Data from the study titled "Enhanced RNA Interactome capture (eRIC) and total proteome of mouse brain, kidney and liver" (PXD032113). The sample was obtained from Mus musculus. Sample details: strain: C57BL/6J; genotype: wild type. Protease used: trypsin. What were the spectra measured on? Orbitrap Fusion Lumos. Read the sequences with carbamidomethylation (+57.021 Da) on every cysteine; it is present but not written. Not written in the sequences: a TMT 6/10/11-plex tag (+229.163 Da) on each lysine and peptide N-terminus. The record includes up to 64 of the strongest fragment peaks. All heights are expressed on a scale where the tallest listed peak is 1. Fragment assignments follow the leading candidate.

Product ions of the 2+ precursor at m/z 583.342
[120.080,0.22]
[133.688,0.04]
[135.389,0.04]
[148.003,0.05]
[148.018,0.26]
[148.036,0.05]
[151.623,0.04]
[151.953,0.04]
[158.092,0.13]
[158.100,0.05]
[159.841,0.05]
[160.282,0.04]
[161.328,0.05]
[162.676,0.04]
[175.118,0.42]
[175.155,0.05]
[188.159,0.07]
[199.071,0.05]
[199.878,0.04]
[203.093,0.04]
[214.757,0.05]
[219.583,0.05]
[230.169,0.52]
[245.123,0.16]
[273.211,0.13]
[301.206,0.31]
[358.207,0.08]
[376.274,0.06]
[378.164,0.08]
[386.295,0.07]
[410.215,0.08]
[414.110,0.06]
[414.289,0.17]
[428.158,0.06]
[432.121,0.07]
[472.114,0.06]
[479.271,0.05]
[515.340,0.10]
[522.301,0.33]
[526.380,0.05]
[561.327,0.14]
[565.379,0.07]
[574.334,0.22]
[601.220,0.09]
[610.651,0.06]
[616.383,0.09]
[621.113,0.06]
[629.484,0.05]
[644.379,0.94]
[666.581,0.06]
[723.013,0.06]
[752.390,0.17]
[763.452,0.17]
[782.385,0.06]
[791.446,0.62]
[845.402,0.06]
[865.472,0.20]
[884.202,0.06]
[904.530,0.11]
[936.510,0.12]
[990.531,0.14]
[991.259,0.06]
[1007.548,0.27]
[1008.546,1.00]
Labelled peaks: 120.080 (imm. F); 158.092 (y1-NH3); 175.118 (y1); 230.169 (whole tag); 245.123 (y2-NH3); 273.211 (a1); 301.206 (b1); 358.207 (y3-NH3); 378.164 (internal-TEF); 386.295 (a2); 414.289 (b2); 515.340 (b3); 522.301 (y4); 574.334 (prec-H2O^2); 616.383 (a4); 644.379 (b4); 752.390 (y6); 763.452 (a5); 791.446 (b5); 865.472 (y7); 904.530 (b6)
Top candidate: AITEFLSR
Certainty: 99%
Runners-up: -
Elemental formula: C50[13C]4H89N12[15N]O15; Explained intensity: 57%; Cleavages seen: 7 of 7; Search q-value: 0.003; Protein: C->U-editing enzyme APOBEC-1 (Apobec1, P51908); Location: 99-106; Organism: Mus musculus; Observed mass: 1164.669 Da; Order taken from the database: none